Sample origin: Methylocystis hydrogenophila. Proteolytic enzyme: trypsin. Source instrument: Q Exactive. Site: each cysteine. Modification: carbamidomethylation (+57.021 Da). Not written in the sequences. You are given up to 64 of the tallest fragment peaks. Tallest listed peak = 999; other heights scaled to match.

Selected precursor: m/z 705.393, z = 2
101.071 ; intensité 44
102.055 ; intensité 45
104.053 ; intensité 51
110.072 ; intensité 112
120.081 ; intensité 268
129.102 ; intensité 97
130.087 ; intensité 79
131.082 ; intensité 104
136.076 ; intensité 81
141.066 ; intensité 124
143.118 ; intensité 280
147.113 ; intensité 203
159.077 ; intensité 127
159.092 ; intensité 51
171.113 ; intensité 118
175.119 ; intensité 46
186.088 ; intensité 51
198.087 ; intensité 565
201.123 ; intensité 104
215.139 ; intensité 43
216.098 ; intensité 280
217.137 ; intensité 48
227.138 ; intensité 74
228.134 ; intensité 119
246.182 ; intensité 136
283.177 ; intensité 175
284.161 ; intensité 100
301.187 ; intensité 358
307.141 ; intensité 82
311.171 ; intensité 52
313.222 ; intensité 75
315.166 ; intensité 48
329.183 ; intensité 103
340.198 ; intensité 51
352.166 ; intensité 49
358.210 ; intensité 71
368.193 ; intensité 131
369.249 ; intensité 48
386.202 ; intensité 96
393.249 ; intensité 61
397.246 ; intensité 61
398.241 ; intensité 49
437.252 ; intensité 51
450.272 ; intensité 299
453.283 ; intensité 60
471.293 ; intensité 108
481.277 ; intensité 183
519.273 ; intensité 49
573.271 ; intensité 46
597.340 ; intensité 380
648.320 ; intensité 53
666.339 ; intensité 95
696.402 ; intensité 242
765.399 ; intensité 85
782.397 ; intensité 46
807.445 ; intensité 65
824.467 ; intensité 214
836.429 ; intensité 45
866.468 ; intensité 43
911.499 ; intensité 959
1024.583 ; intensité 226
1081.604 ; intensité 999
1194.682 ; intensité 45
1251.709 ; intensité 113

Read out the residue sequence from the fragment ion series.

Converting the precursor at m/z 705.393 (2+) to neutral mass gives 1408.771 Da.

y series read C-terminus first; origin at water plus a proton (19.018):
y1 147.113: +128.095 = K
y2 246.182: +99.069 = V
y3 393.249: +147.067 = F
y4 450.272: +57.023 = G
y5 597.340: +147.068 = F
y6 696.402: +99.062 = V
y7 824.467: +128.065 = Q
y8 911.499: +87.032 = S
y9 1024.583: +113.084 = L/I
y10 1081.604: +57.021 = G
y11 1194.682: +113.078 = L/I
y12 1251.709: +57.027 = G
Last y ion to MH+: 158.07 = a gap that could be A + S, or G + T

Reading from the N-terminal end, the b series starts at a proton (1.007):
b2 159.077: +158.070 = a gap that could be A + S, or G + T
b3 216.098: +57.021 = G
b4 329.183: +113.085 = L/I
b5 386.202: +57.019 = G

What the steps support is [158.070 Da]GLGLSQVFGFVK; they leave the rest open. Leu and Ile weigh the same, so both are written L.

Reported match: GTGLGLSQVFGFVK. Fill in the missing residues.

GT accounts for the 158.070 gap (calc. 158.069).
Calculated mass 1408.771 Da; observed 1408.771 Da.

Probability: 0.99
Matched peaks: 101.071 Q immonium, 120.081 F immonium, 129.102 y1-H2O, 130.087 y1-NH3, 131.082 a2, 141.066 b2-H2O, 143.118 int. GL-CO, 147.113 y1, 159.077 b2, 171.113 int. GL, 198.087 b3-H2O, 201.123 int. LS, 216.098 b3, 228.134 int. QV, 246.182 y2, 301.187 a4, 311.171 b4-H2O, 315.166 int. SQV, 329.183 b4, 352.166 int. FGF, 358.210 a5, 368.193 b5-H2O, 386.202 b5, 393.249 y3, 450.272 y4, 481.277 b6-H2O, 597.340 y5, 696.402 y6, 807.445 y7-NH3, 824.467 y7, 911.499 y8, 1024.583 y9, 1081.604 y10, 1194.682 y11, 1251.709 y12